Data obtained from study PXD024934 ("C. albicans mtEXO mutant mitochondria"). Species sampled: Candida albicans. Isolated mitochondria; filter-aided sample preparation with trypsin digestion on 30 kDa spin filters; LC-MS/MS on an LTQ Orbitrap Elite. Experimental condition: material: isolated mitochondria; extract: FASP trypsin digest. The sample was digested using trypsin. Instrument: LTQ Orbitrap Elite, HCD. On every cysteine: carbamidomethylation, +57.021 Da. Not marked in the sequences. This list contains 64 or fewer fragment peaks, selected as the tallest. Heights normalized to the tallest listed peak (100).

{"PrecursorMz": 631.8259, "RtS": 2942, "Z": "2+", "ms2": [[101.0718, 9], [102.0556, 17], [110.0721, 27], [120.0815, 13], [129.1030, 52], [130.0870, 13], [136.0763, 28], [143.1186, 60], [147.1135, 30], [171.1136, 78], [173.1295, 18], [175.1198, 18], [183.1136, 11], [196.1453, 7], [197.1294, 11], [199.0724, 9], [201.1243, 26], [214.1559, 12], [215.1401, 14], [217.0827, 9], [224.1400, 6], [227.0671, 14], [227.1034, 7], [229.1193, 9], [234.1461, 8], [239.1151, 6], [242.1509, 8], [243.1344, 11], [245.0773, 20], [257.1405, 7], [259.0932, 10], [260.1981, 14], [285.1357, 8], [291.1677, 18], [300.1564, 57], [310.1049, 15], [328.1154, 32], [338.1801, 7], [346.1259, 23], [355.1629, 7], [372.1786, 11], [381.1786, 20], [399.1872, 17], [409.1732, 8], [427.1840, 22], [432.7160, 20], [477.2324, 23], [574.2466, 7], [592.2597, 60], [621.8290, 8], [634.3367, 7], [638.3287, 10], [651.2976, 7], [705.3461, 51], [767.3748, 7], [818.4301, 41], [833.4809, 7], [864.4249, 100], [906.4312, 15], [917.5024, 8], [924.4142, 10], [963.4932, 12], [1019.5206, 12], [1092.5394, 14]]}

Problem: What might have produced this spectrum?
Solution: AVEVPEQTAYR - 0.99

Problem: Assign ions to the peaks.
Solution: 175.1198 -> y1; 338.1801 -> y2; 638.3287 -> y5; 767.3748 -> y6; 864.4249 -> y7; 432.7160 -> y7(2+); 963.4932 -> y8; 1092.5394 -> y9; 171.1136 -> b2; 300.1564 -> b3; 143.1186 -> a2; 355.1629 -> int. PEQ; 101.0718 -> immonium Q; 102.0556 -> immonium E; 136.0763 -> immonium Y

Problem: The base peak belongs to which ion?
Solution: mz=864.4249; ion=y7; description=the last 7 residues (PEQTAYR), charge 1+

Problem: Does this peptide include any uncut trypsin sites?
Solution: No.

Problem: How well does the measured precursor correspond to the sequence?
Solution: From the calculated m/z, 631.8224, an error of +5.5 ppm follows.

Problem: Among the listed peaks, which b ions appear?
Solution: b2 and b3.